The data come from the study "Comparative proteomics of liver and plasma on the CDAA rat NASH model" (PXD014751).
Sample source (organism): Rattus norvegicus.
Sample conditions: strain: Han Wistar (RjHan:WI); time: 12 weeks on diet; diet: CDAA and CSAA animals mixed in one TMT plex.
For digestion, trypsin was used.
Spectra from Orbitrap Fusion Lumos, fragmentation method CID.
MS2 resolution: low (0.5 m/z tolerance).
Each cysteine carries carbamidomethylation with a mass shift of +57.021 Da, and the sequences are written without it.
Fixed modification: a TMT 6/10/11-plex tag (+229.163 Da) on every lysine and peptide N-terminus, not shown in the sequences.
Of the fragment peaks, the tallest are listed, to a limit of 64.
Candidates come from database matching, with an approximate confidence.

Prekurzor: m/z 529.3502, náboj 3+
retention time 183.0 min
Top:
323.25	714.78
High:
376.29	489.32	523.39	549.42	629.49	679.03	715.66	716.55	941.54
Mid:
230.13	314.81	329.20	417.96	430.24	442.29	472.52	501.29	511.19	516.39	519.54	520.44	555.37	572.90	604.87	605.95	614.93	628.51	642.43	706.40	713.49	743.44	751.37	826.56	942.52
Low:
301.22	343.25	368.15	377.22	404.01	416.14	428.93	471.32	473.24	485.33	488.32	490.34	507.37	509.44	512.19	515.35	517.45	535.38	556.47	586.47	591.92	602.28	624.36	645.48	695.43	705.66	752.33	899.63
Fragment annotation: 376.29 y1 +K, 489.32 y2 +L, 645.48 y3 +R, 323.25 y3²⁺, 516.39 y7²⁺, 572.90 y8²⁺ +L, 629.49 y9²⁺ +L, 329.20 b1 +V, 442.29 b2 +L, 555.37 b3 +L, 642.43 b4 +S, 713.49 b5 +A, 826.56 b6 +L, 941.54 b7 +D, 549.42 b8²⁺ +R, 605.95 b9²⁺ +L, 743.44 y4-NH3, 624.36 b4-H2O, 695.43 b5-H2O, 301.22 a1, 523.39 p-H2O³⁺, 377.22 y1 M+1, 490.34 y2 M+1, 556.47 b3 M+1, 942.52 b7 M+1
Potential peptides:
1. VLLSALDRLK | 99%
Mods: only the fixed ones
Formula: C67[13C]8H134N16[15N]2O18
Error: -2.8 ppm
Intensity explained: 47%
From protein: C-1-tetrahydrofolate synthase, cytoplasmic (Mthfd1, P27653)
Measured neutral mass: 1585.029 Da
Stretches of unproven order: none